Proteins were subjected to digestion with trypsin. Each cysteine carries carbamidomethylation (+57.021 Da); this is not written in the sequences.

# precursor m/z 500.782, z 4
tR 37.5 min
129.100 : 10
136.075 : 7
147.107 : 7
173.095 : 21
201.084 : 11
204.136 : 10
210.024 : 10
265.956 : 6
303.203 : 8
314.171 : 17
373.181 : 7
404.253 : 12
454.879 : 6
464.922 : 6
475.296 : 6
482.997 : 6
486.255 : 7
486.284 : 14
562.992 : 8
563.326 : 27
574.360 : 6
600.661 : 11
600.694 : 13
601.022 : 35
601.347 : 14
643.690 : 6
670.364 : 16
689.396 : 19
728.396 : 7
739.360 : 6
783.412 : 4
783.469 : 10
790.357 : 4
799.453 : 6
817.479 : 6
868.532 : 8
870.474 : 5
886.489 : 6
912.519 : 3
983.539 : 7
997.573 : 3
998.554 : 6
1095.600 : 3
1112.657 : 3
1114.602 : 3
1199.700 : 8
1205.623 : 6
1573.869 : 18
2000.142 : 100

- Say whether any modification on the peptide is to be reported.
  None.

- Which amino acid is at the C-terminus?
  The residue is lysine (K).

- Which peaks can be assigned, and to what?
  {"173.095": "a(2)", "201.084": "b(2)", "204.136": "y(2)", "303.203": "y(3)", "314.171": "b(3)", "404.253": "y(4)", "475.296": "y(5)", "562.992": "y(16)^3+", "574.360": "y(6)", "600.694": "y(17)^3+", "601.347": "y(12)^2+", "643.690": "y(18)^3+", "689.396": "y(7)", "728.396": "y(14)-NH3^2+", "799.453": "y(8)-H2O", "817.479": "y(8)", "886.489": "y(9)-H2O", "983.539": "b(9)", "1573.869": "y(15)"}

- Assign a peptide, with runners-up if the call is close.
  AEIITRDPSLSKDVATVGK (confidence 0.99)

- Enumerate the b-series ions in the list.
  b2, b3 and b9.

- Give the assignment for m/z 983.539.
  For m/z 983.539, the assignment is b(9): the first 9 residues (AEIITRDPS), charge 1+.

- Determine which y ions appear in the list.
  y2, y3, y4, y5, y6, y7, y8, y12, y15, y16, y17 and y18.

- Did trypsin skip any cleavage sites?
  n = 2; after R6 and K12.